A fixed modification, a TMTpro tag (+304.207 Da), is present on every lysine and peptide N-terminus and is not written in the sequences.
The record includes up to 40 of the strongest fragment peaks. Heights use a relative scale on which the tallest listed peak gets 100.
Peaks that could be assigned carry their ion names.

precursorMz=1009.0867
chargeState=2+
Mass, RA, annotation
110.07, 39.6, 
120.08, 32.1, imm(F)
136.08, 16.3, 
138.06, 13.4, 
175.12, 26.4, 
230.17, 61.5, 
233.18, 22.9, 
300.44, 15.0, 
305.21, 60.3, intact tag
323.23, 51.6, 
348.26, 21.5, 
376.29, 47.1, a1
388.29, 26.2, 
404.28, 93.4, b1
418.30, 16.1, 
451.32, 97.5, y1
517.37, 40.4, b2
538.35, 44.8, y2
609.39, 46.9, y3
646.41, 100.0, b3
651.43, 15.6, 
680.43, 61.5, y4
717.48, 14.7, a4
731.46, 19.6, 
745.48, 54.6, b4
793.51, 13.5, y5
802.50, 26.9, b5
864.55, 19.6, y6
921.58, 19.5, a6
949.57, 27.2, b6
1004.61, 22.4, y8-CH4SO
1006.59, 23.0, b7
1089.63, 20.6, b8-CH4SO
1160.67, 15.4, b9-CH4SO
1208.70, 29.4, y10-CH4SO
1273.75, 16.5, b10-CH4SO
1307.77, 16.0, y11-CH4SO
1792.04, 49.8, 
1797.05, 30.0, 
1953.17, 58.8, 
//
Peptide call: VLEVGFGM(ox)AIAASK
Chance of being right: 0.99
Modified residues: oxidation on M8
Formula: C79[13C]14H155N17[15N]4O25S
Theoretical neutral mass: 2016.1575 Da
Error: +0.7 ppm
Matched intensity: 66%
Bond coverage: 13 of 13
From protein: Guanidinoacetate N-methyltransferase (GAMT, Q14353)
Residues: 64-77
Taxon: Homo sapiens
Measured neutral mass: 2016.159 Da

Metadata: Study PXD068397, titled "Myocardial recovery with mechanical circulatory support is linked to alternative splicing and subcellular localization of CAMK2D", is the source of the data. Sample source (organism): Homo sapiens. The sample was digested using trypsin. The spectra were recorded on Q Exactive HF-X. The peak lists were processed by MaxQuant, which moves fragments of known charge to their 1+ m/z.